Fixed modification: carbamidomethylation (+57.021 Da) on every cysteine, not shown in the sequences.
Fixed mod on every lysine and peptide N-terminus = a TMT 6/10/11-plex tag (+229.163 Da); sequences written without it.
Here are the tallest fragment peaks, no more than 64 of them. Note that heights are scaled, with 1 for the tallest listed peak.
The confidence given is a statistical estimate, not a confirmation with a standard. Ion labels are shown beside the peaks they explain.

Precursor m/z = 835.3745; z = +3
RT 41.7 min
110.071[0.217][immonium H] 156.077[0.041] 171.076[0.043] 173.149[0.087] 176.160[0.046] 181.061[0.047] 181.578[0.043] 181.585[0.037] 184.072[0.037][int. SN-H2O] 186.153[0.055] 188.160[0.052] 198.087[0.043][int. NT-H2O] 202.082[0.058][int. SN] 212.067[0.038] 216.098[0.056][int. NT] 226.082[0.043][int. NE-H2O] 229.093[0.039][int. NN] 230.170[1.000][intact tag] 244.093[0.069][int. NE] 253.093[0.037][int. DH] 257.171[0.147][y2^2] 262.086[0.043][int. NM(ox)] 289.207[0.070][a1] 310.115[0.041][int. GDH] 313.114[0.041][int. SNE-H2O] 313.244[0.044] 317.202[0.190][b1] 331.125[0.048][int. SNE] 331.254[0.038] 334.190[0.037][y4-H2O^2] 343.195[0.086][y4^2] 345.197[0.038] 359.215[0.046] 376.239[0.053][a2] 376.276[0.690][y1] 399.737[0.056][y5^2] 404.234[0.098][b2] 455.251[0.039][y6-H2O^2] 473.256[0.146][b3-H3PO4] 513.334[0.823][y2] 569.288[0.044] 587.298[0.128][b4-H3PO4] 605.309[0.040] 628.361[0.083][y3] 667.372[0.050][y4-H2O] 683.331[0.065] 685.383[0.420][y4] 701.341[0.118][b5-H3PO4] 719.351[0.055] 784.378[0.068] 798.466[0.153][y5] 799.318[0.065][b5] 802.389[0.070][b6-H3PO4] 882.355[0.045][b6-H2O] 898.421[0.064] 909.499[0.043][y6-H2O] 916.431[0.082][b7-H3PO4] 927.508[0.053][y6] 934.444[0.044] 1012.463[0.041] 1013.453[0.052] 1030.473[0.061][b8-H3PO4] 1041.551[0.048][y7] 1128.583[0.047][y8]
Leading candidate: SSS(ph)NNTNNM(ox)TSNEIGDHK, 70% or SSSNNT(ph)NNM(ox)TSNEIGDHK, 20%
Source protein: Nucleoside transporter 2 (PF3D7_0824400, Q8IB78)
Protein positions: 331-348
Taxon: Plasmodium falciparum

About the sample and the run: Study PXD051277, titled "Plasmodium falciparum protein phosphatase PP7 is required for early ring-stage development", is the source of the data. The sample was obtained from Plasmodium falciparum 3D7. Sample conditions: strain: 3D7 DiCre PP7-HA:loxP; material: schizonts (saponin-lysed parasite pellet); medium: RPMI 1640 with Albumax II in human erythrocytes; extract: SMOAC phosphopeptide enrichment, basic reversed-phase fractionation; tmt channels: vehicle (DMSO) vs rapamycin-induced PP7 disruption, 5 each; fraction: fraction 4. The digesting enzyme was trypsin. The spectra come from Orbitrap Eclipse, and fragmentation was by HCD.